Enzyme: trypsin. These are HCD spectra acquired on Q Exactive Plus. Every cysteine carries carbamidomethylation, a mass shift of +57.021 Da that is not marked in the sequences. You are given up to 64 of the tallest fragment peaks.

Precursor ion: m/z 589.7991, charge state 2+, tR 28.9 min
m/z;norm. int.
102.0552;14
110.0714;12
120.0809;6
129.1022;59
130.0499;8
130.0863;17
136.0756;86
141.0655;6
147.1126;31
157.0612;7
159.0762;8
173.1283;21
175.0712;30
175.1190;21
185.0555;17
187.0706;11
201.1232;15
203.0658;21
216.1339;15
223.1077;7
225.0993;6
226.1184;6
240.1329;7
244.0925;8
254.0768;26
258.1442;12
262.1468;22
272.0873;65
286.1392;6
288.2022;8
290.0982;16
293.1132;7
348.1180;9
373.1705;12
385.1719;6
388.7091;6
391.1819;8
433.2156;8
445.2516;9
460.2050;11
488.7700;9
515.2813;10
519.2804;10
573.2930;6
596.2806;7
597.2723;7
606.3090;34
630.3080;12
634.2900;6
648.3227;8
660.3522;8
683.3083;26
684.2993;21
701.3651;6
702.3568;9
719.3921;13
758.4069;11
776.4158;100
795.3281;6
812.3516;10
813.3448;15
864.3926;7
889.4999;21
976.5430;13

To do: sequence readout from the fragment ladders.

Since the precursor at m/z 589.7991 has charge 2+, its neutral mass is 1177.584 Da.

In the y series, reading runs from the C-terminus and begins at water plus a proton (19.018):
y1 147.1126: +128.0948 = K
y3 391.1819: +244.0693 = a mass that would fit D + E, or M(+15.99) + P
y4 519.2804: +128.0985 = K
y5 606.3090: +87.0286 = S
y6 719.3921: +113.0831 = L/I
y7 776.4158: +57.0237 = G
y8 889.4999: +113.0841 = L/I
MH+ exceeds the last y ion by 289.09, corresponding to a mass that would fit C(+57.02) + E

Stepping through the b ions from the N-terminus, beginning from a proton (1.007):
b2 203.0658: +202.0585 = a mass that would fit A + M, or D + S
b3 290.0982: +87.0324 = S
b5 460.2050: +170.1068 = a mass that would fit A + V, or G + L/I
b6 573.2930: +113.0880 = L/I

Together the steps give <gap 202.0585>SLGLSK<gap 244.0693>K, with each open stretch written as its mass. Any L could be I.

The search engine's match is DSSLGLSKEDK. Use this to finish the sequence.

202.0585 = DS (calculated 202.059)
244.0693 = ED (calculated 244.070)
Whole peptide: calculated 1177.583 Da, measured 1177.584.

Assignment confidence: very high, 99%
Peak identities:
y1: 147.1126
y3: 391.1819
y4: 519.2804
y5: 606.3090
y6: 719.3921
y7: 776.4158
y7^2+: 388.7091
y8: 889.4999
y8^2+: 445.2516
y9^2+: 488.7700
b2: 203.0658
b3: 290.0982
b5: 460.2050
b6: 573.2930
y1-H2O: 129.1022
y1-NH3: 130.0863
y3-H2O: 373.1705
y7-H2O: 758.4069
b2-H2O: 185.0555
b3-H2O: 272.0873
b4-H2O: 385.1719
a2: 175.0712
internal SL-CO: 173.1283
internal SL: 201.1232
internal SK: 216.1339
internal KE-H2O: 240.1329
internal KE: 258.1442
immonium E: 102.0552